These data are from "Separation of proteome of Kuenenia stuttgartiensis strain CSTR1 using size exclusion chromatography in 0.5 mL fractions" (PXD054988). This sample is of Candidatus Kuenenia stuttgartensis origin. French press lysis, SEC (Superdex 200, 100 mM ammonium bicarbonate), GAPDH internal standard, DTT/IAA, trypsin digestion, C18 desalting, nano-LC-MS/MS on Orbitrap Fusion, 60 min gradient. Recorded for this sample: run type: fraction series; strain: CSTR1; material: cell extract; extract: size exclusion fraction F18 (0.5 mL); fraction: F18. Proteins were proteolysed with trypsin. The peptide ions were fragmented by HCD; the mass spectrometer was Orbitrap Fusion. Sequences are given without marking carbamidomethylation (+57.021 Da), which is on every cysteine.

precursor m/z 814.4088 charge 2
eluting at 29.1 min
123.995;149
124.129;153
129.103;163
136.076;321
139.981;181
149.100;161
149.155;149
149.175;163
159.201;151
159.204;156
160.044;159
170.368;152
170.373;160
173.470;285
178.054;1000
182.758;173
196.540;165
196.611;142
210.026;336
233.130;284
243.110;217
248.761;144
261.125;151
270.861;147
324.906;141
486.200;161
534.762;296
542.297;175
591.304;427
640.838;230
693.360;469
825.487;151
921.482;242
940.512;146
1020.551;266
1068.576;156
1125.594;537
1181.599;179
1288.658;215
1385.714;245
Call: GANPYGGAEAVVSHLVS
P(correct): 90%
Other candidates: -
Modified residues: none | Molecular formula: C71H110N20O24 | Theoretical neutral mass: 1626.8002 Da | Intensity explained: 28% | Backbone bonds with an ion: 6 of 16 | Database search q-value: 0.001 | From protein: DUF3326 domain-containing protein (KsCSTR_15680, Q1Q1N7) | Termini: one end was not made by the enzyme | Order taken from the database: G1-N3, G7-A8, E9-V12, S13-S17
Marked peaks:
136.076 → Y immonium
243.110 → b3
486.200 → b5-17
542.297 → y5
693.360 → y14^2
940.512 → y9
1068.576 → y11
1125.594 → y12
1288.658 → y13
1385.714 → y14